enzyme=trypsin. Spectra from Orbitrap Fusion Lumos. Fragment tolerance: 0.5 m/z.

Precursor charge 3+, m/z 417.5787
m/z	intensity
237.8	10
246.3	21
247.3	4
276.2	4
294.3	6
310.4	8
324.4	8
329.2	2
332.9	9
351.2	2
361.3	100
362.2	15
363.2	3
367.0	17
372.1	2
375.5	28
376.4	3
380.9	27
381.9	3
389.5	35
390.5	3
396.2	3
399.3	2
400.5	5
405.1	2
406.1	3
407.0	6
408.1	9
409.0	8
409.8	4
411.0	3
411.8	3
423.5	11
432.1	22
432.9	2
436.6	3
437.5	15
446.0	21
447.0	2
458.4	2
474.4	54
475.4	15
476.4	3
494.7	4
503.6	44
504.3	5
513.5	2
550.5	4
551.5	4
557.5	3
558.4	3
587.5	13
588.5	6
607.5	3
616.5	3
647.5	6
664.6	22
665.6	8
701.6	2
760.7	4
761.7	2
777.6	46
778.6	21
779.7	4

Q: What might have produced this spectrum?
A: LLHSVNLIDAR
Assignment confidence: 99%

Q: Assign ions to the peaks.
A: y2 at 246.3; y3 at 361.3; y4 at 474.4; y4++ at 237.8; y5 at 587.5; y5++ at 294.3; b5 at 550.5; b6 at 664.6; b6++ at 332.9; b7 at 777.6; b7++ at 389.5; b8++ at 446.0; b9++ at 503.6; y3 isotope at 362.2; y4 isotope at 475.4; y5 isotope at 588.5; b6 isotope at 665.6; b7 isotope at 778.6

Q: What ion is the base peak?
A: The identity of the m/z 361.3 peak is y3: the last 3 residues (DAR), charge 1+.

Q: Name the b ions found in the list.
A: b5, b6, b7, b8 and b9.

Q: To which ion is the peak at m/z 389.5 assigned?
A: m/z 389.5 is identified as b7++, representing the first 7 residues (LLHSVNL), charge 2+.